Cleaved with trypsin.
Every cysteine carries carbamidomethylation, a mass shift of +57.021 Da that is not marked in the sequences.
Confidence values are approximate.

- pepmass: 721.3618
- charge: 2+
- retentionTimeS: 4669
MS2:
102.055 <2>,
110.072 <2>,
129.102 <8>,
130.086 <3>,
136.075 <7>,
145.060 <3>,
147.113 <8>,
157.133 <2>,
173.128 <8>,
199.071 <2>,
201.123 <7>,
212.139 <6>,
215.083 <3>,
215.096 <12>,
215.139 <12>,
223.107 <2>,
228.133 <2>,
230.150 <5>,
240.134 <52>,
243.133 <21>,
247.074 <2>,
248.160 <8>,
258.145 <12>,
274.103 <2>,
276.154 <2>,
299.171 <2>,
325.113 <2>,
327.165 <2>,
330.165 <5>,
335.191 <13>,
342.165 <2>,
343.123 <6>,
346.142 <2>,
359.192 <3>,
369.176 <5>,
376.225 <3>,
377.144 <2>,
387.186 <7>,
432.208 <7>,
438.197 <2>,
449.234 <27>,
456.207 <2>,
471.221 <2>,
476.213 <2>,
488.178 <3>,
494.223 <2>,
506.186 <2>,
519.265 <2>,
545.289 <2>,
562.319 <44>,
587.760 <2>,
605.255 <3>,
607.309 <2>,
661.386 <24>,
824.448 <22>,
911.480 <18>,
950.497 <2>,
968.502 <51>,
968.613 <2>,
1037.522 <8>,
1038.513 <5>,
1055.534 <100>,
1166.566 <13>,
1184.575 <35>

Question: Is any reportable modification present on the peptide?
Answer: No, there is none to report.

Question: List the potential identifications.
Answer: GSLESGSYVLNSTK
Confidence: 0.99
Other contenders: none

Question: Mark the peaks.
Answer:
- y10, 1055.53
- b3-H2O, 240.13
- y9, 968.50
- y5, 562.32
- y11, 1184.58
- y4, 449.23
- y6, 661.39
- y7, 824.45
- int(LE), 243.13
- y8, 911.48
- y3, 335.19
- y11-H2O, 1166.57
- int(LE-CO), 215.14
- b3, 258.15
- y1, 147.11
- y1-H2O, 129.10
- int(SL-CO), 173.13
- y10-H2O, 1037.52
- y2, 248.16
- y4-NH3, 432.21
- imm Y, 136.08
- int(SL), 201.12
- b4, 387.19
- int(SLE), 330.17
- y10-NH3, 1038.51
- a3, 230.15
- b4-H2O, 369.18
- a4, 359.19
- y1-NH3, 130.09
- b2, 145.06
- int(YVL), 376.23
- imm E, 102.06
- y9-H2O, 950.50
- y10-H2O^2, 519.27
- int(ESG), 274.10
- b5-H2O, 456.21
- y5-NH3, 545.29
- int(LN), 228.13